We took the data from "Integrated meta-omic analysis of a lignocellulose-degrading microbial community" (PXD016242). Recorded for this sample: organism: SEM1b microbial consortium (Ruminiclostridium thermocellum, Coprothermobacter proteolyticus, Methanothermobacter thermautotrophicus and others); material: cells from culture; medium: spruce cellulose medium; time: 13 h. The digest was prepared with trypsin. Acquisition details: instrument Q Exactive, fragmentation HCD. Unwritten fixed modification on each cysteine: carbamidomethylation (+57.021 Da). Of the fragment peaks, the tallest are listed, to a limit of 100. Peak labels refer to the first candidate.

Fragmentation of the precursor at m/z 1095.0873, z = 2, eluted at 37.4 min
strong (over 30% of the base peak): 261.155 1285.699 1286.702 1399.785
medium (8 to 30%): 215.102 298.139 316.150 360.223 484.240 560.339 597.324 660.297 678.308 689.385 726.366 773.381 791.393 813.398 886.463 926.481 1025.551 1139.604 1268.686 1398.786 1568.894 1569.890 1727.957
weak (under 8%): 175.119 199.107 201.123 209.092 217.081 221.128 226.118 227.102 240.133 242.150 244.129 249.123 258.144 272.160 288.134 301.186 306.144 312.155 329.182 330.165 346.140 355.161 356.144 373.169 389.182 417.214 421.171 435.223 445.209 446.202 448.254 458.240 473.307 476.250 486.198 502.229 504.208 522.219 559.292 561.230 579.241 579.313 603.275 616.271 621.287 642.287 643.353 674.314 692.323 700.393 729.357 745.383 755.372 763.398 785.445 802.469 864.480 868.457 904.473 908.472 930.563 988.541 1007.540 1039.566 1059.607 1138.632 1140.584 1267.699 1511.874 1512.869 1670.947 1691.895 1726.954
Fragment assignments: int PE-CO at 199.107, int SL at 201.123, int PE-H2O at 209.092, b2 at 215.102, int DT at 217.081, int TF-CO at 221.128, int PE at 227.102, int EK-H2O at 240.133, y2-NH3 at 244.129, int TF at 249.123, int EK at 258.144, y2 at 261.155, int TGI at 272.160, int TFG-H2O at 288.134, b3-H2O at 298.139, int TFG at 306.144, int IES-H2O at 312.155, b3 at 316.150, int GTGI at 329.182, int IES at 330.165, int PEE at 356.144, y3 at 360.223, int DTFG at 421.171, b4-H2O at 445.209, y4 at 473.307, int PEEK at 484.240, b5-H2O at 502.229, y5 at 560.339, int PEEKI at 597.324, b6-H2O at 603.275, b6 at 621.287, y11++ at 643.353, b7-H2O at 660.297, b7 at 678.308, y6 at 689.385, int PEEKIE at 726.366, a8 at 763.398, b8-H2O at 773.381, y7-NH3 at 785.445, b8 at 791.393, y7 at 802.469, b9-H2O at 886.463, b9 at 904.473, y8 at 930.563, y9 at 1059.607, y11-H2O at 1267.699, y11 at 1285.699, y11 isotope at 1286.702, y12 at 1398.786, y12 isotope at 1399.785, y13 at 1511.874, y13 isotope at 1512.869, y14 at 1568.894, y16 at 1726.954, y16 isotope at 1727.957
Proposed peptides:
1. VDTFGTGIIPEEKIESLVNK (secure)
Elemental formula: C98H161N23O33
Monoisotopic mass: 2188.1627 Da
Error: -1.2 ppm
Share of listed intensity explained: 71%
Backbone bonds with an ion: 15 of 19
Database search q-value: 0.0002
Species: Acetivibrio thermocellus
Observed mass: 2188.160 Da